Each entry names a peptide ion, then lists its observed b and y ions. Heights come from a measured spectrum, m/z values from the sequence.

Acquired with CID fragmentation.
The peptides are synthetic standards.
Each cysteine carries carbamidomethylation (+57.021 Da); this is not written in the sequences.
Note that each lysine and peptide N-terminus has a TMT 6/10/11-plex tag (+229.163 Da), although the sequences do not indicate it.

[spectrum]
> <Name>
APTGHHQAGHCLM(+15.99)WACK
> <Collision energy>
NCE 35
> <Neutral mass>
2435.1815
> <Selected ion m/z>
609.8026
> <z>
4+
268.657 / 0.02 "y2 2+"; 301.207 / 0.03 "b1"; 304.175 / 0.01 "y3 2+"; 347.198 / 0.02 "b5 2+"; 376.276 / 0.19 "y1"; 397.215 / 0.04 "y4 2+"; 398.260 / 0.01 "b2"; 408.546 / 0.01 "b10 3+"; 415.727 / 0.08 "b6 2+"; 461.889 / 0.17 "b11 3+";
469.889 / 0.02 "y9 3+"; 470.733 / 0.07 "y5 2+"; 479.756 / 0.11 "b7 2+"; 493.568 / 0.04 "y10 3+"; 499.308 / 0.22 "b3"; 515.275 / 0.08 "b8 2+"; 527.275 / 0.11 "y6 2+"; 536.306 / 0.52 "y2"; 543.786 / 0.08 "b9 2+"; 548.596 / 1.00 "b13 3+";
556.329 / 0.08 "b4"; 581.941 / 0.27 "y12 3+"; 612.315 / 0.01 "b10 2+"; 627.627 / 0.02 "y13 3+"; 634.301 / 0.39 "b15 3+"; 646.634 / 0.05 "y14 3+"; 675.820 / 0.02 "y8 2+"; 680.317 / 0.02 "y15 3+"; 687.645 / 0.08 "b16 3+"; 692.331 / 0.03 "b11 2+";
693.388 / 0.14 "b5"; 704.330 / 0.05 "y9 2+"; 712.668 / 0.02 "y16 3+"; 739.849 / 0.09 "y10 2+"; 748.873 / 0.11 "b12 2+"; 793.423 / 0.22 "y4"; 803.878 / 0.02 "y11 2+"; 822.390 / 0.25 "b13 2+"; 830.447 / 0.01 "b6"; 872.408 / 0.03 "y12 2+";
915.430 / 0.03 "b14 2+"; 940.458 / 0.05 "y5"; 950.948 / 0.05 "b15 2+"

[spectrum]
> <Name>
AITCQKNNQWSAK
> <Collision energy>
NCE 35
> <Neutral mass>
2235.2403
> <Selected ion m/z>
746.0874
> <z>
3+
301.207 / 0.37 "b1"; 376.276 / 0.42 "y1"; 414.291 / 0.35 "b2"; 447.313 / 0.35 "y2"; 515.339 / 0.19 "b3"; 534.345 / 0.05 "y3"; 637.868 / 0.44 "b7 2+"; 720.424 / 0.93 "y4"; 758.919 / 1.00 "b9 2+"; 781.446 / 0.14 "y9 2+";
803.428 / 0.16 "b5"; 848.483 / 0.26 "y5"; 851.959 / 0.40 "b10 2+"; 861.461 / 0.33 "y10 2+"; 911.985 / 0.74 "y11 2+"; 930.993 / 0.21 "b12 2+"; 962.526 / 0.28 "y6"; 968.527 / 0.40 "y12 2+"; 1076.569 / 0.23 "y7"; 1160.686 / 0.05 "b6";
1274.729 / 0.05 "b7"; 1388.772 / 0.05 "b8"; 1516.831 / 0.02 "b9"

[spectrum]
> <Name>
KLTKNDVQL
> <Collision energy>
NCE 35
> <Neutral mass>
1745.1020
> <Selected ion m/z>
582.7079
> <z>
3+
294.218 / 0.17 "b1 2+"; 350.760 / 0.08 "b2 2+"; 523.806 / 0.08 "y7 2+"; 694.447 / 1.00 "b6 2+"; 743.982 / 0.58 "b7 2+"; 808.011 / 0.33 "b8 2+"

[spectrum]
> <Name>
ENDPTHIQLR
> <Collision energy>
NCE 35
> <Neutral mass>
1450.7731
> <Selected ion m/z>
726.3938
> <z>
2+
359.213 / 0.03 "b1"; 416.262 / 0.02 "y3"; 462.225 / 0.02 "b6 2+"; 473.256 / 0.03 "b2"; 490.270 / 0.01 "y8 2+"; 518.767 / 0.01 "b7 2+"; 529.346 / 0.02 "y4"; 582.796 / 0.06 "b8 2+"; 588.283 / 1.00 "b3"; 639.338 / 0.03 "b9 2+";
666.405 / 0.02 "y5"; 786.383 / 0.02 "b5"; 864.505 / 0.96 "y7"; 923.442 / 0.03 "b6"; 979.532 / 0.02 "y8"; 1036.526 / 0.03 "b7"; 1093.575 / 0.03 "y9"; 1164.585 / 0.01 "b8"; 1277.669 / 0.04 "b9"

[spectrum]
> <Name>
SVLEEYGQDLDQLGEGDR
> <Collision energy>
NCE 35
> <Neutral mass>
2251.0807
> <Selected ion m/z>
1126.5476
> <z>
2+
317.202 / 0.04 "b1"; 347.167 / 0.08 "y3"; 416.271 / 0.18 "b2"; 476.210 / 0.03 "y4"; 501.746 / 0.04 "y9 2+"; 529.355 / 0.23 "b3"; 533.231 / 0.13 "y5"; 646.315 / 0.12 "y6"; 658.397 / 0.40 "b4"; 774.374 / 1.00 "y7";
787.440 / 0.53 "b5"; 889.401 / 0.17 "y8"; 950.503 / 0.30 "b6"; 968.450 / 0.02 "y17 2+"; 1002.485 / 0.78 "y9"; 1007.525 / 0.12 "b7"; 1117.512 / 0.16 "y10"; 1135.583 / 0.11 "b8"; 1245.571 / 0.05 "y11"; 1250.610 / 0.78 "b9";
1302.592 / 0.35 "y12"; 1363.694 / 0.10 "b10"; 1465.655 / 0.39 "y13"; 1478.721 / 1.00 "b11"; 1594.698 / 0.27 "y14"; 1606.780 / 0.12 "b12"; 1719.864 / 0.17 "b13"; 1723.741 / 0.16 "y15"; 1776.885 / 0.03 "b14"; 1836.825 / 0.17 "y16";
1905.928 / 0.13 "b15"; 1935.893 / 0.06 "y17"

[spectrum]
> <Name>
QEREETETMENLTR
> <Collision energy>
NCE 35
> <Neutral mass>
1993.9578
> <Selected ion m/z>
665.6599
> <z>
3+
276.167 / 0.03 "y2"; 322.190 / 0.13 "b3 2+"; 358.229 / 0.08 "b1"; 386.711 / 0.14 "b4 2+"; 389.251 / 0.04 "y3"; 451.232 / 0.22 "b5 2+"; 487.271 / 0.22 "b2"; 497.237 / 0.01 "y8 2+"; 501.756 / 0.05 "b6 2+"; 503.294 / 0.37 "y4";
547.761 / 0.04 "y9 2+"; 566.278 / 0.43 "b7 2+"; 612.282 / 0.06 "y10 2+"; 616.801 / 0.19 "b8 2+"; 632.336 / 0.24 "y5"; 643.372 / 0.08 "b3"; 676.804 / 0.03 "y11 2+"; 682.322 / 0.15 "b9 2+"; 746.843 / 0.47 "b10 2+"; 754.854 / 0.41 "y12 2+";
763.377 / 0.25 "y6"; 772.415 / 0.03 "b4"; 803.864 / 1.00 "b11 2+"; 819.375 / 0.08 "y13 2+"; 860.406 / 0.33 "b12 2+"; 864.424 / 0.39 "y7"; 910.930 / 0.25 "b13 2+"; 993.467 / 0.11 "y8"; 1002.505 / 0.04 "b6"; 1094.515 / 0.22 "y9";
1131.548 / 0.03 "b7"; 1223.557 / 0.04 "y10"; 1232.596 / 0.01 "b8"; 1352.600 / 0.03 "y11"

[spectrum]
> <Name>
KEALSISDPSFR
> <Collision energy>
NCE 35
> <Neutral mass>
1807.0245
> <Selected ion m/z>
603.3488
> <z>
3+
358.739 / 0.03 "b2 2+"; 394.258 / 0.03 "b3 2+"; 450.800 / 0.04 "b4 2+"; 494.316 / 0.04 "b5 2+"; 506.272 / 0.79 "y4"; 550.858 / 0.05 "b6 2+"; 651.887 / 1.00 "b8 2+"; 743.930 / 0.01 "b10 2+"

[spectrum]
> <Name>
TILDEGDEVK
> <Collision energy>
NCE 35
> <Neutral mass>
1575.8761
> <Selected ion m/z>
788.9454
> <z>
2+
331.218 / 0.16 "b1"; 376.276 / 0.26 "y1"; 444.302 / 0.27 "b2"; 475.344 / 0.22 "y2"; 557.386 / 0.18 "b3"; 604.387 / 0.63 "y3"; 672.413 / 1.00 "b4"; 719.414 / 0.05 "y4"; 776.435 / 0.20 "y5"; 801.456 / 0.15 "b5";
858.477 / 0.04 "b6"; 905.478 / 0.67 "y6"; 973.504 / 0.62 "b7"; 1020.505 / 0.27 "y7"; 1102.547 / 0.22 "b8"; 1133.589 / 0.26 "y8"; 1201.615 / 0.14 "b9"; 1246.673 / 0.14 "y9"

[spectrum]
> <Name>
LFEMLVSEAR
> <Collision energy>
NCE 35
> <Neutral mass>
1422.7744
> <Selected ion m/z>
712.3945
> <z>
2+
246.156 / 0.59 "y2"; 343.254 / 0.46 "b1"; 375.199 / 0.06 "y3"; 462.231 / 0.18 "y4"; 490.323 / 0.32 "b2"; 541.271 / 0.02 "y9 2+"; 561.299 / 0.18 "y5"; 619.365 / 0.72 "b3"; 674.383 / 0.23 "y6"; 750.406 / 0.49 "b4";
805.424 / 0.63 "y7"; 863.490 / 0.83 "b5"; 934.466 / 0.40 "y8"; 962.558 / 0.73 "b6"; 1049.590 / 0.20 "b7"; 1081.535 / 1.00 "y9"; 1178.633 / 0.42 "b8"; 1249.670 / 0.17 "b9"

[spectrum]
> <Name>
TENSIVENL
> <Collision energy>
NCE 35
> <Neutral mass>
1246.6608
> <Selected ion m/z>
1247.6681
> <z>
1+
460.260 / 0.11 "b2"; 574.303 / 0.15 "b3"; 661.335 / 0.38 "b4"; 774.419 / 0.78 "b5"; 873.488 / 0.83 "b6"; 1002.531 / 1.00 "b7"; 1116.573 / 0.66 "b8"

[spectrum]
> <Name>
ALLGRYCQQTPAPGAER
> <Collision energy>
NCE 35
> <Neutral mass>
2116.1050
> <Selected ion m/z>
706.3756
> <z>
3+
301.207 / 0.07 "b1"; 370.753 / 0.04 "b5 2+"; 375.199 / 0.04 "y3"; 414.291 / 0.05 "b2"; 452.284 / 0.02 "b6 2+"; 527.375 / 0.07 "b3"; 529.273 / 0.15 "y5"; 532.300 / 0.15 "b7 2+"; 584.397 / 0.07 "b4"; 596.329 / 0.05 "b8 2+";
600.310 / 0.04 "y6"; 660.358 / 0.20 "b9 2+"; 689.314 / 0.22 "y12 2+"; 710.882 / 0.11 "b10 2+"; 740.498 / 0.02 "b5"; 759.408 / 0.04 "b11 2+"; 794.927 / 1.00 "b12 2+"; 795.876 / 0.22 "y14 2+"; 798.410 / 0.11 "y8"; 843.453 / 0.02 "b13 2+";
852.418 / 0.13 "y15 2+"; 871.964 / 0.13 "b14 2+"; 907.483 / 0.13 "b15 2+"; 908.960 / 0.13 "y16 2+"; 926.469 / 0.04 "y9"; 972.004 / 0.20 "b16 2+"; 1054.528 / 0.02 "y10"; 1063.592 / 0.02 "b7"; 1191.651 / 0.02 "b8"; 1377.622 / 0.02 "y12";
1420.757 / 0.02 "b10"; 1588.847 / 0.02 "b12"